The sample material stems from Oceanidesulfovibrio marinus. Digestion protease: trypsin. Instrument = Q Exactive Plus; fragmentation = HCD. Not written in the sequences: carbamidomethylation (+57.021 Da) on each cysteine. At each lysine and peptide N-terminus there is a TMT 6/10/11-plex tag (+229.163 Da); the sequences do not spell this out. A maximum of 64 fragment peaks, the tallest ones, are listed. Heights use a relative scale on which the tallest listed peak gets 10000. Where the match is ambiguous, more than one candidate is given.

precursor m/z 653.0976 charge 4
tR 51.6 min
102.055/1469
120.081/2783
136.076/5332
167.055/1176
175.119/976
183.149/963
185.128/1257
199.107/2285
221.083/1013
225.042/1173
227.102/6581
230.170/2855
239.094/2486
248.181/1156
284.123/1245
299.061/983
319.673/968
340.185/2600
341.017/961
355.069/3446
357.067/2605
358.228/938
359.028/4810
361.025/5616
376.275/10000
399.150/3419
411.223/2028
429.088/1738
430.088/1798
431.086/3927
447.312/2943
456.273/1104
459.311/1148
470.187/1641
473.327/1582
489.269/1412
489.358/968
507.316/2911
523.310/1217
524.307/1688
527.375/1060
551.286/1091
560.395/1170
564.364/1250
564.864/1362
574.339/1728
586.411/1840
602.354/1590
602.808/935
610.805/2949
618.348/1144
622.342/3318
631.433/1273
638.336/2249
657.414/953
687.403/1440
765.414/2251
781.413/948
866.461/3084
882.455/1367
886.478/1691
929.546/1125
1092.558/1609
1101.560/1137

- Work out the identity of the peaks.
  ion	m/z
imm E	102.055
imm Y	136.076
intact tag	230.170
internal PEG	284.123
y3(2+)	319.673
internal PEI	340.185
b1	358.228
y1	376.275
internal PEGD	399.150
internal PEIA	411.223
y2-CH4SO	459.311
internal PEGDA	470.187
b2	489.269
y2	523.310
internal PEIAL	524.307
y3-CH4SO	574.339
b3	602.354
y9(2+)	610.805
y3	638.336
b4	765.414
b5	866.461
b7	1092.558

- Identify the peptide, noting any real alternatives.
  QMIYTPEIALPEGDALDM[Oxidation]K (0.99)

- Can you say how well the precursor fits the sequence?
  The computed m/z is 653.0956; the error is therefore +3.0 ppm.

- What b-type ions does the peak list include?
  b1, b2, b3, b4, b5 and b7.